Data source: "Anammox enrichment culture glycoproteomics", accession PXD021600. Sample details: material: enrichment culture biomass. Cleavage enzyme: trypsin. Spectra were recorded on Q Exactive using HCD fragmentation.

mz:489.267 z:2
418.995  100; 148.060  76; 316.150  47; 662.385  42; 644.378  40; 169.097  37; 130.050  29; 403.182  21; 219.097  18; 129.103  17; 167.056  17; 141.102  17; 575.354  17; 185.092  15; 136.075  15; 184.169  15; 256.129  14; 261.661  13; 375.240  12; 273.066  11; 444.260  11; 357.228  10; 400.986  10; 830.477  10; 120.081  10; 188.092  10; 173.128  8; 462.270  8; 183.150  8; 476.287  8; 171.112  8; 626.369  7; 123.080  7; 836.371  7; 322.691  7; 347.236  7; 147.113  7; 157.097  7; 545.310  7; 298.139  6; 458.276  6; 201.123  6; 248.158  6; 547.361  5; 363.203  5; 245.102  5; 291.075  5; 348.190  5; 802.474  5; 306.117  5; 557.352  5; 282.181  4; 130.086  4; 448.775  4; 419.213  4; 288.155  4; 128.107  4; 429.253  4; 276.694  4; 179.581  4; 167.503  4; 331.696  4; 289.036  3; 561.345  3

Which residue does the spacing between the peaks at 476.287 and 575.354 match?
Observed difference: 99.067. Matching residue: valine (V). Residue mass: 99.068.

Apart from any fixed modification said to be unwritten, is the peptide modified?
No, none.

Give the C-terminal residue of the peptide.
Glutamate [E].

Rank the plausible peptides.
KFVTVSPAE
Certainty: almost certain

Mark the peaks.
120.081 (imm. F), 130.050 (y1-H2O), 141.102 (internal PA-CO), 148.060 (y1), 157.097 (internal SP-CO), 169.097 (internal PA), 173.128 (internal VT-CO), 185.092 (internal SP), 201.123 (internal VT), 219.097 (y2), 256.129 (internal SPA), 288.155 (internal TVS), 298.139 (y3-H2O), 316.150 (y3), 322.691 (b6-H2O^2), 331.696 (b6^2), 348.190 (internal FVT), 357.228 (b3-H2O), 375.240 (b3), 403.182 (y4), 458.276 (b4-H2O), 476.287 (b4), 547.361 (a5), 575.354 (b5), 644.378 (b6-H2O), 662.385 (b6), 830.477 (b8)

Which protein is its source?
Big-1 domain-containing protein (BIY37_01210, A0A1V6M312, Candidatus Brocadia), residues 10 to 18.

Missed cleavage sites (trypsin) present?
After K1; 1 in total.

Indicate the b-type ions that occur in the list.
b3, b4, b5, b6 and b8.

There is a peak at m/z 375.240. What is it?
m/z 375.240 corresponds to b3, i.e. the first 3 residues (KFV), charge 1+.